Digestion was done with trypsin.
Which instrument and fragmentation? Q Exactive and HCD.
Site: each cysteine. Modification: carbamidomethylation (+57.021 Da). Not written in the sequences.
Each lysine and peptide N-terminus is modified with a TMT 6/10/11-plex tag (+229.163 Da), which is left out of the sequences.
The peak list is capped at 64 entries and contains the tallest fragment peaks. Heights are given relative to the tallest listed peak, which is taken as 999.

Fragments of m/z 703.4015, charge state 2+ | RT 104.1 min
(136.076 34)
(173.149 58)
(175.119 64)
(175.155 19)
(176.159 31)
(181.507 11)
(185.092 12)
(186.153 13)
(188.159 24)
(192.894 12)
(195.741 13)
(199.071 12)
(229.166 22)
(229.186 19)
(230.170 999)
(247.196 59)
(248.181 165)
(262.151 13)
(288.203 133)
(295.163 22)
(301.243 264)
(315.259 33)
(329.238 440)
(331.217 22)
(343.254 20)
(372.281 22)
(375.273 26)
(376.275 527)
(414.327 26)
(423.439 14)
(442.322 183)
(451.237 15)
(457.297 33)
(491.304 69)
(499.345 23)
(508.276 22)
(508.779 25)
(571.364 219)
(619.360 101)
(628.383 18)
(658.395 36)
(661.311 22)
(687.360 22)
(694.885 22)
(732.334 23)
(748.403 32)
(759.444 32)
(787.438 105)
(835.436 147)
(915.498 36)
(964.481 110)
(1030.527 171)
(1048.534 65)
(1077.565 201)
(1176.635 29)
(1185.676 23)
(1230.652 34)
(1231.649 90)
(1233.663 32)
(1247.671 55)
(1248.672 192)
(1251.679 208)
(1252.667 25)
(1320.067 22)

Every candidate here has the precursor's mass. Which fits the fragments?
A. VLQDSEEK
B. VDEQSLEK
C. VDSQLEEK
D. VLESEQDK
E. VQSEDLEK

D; VLESEQDK. Per candidate, the matched b and y ions number 6 for A, 4 for B, 4 for C, 14 for D and 5 for E.

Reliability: 0.99
Interpreted peaks:
230.170	whole tag
376.275	y1
329.238	b1
301.243	a1
571.364	b3
1077.565	y7
442.322	b2
1030.527	b7
835.436	y5
964.481	y6
787.438	b5
619.360	y3
491.304	y2
658.395	b4
915.498	b6
759.444	a5
748.403	y4
414.327	a2
694.885	prec-17^2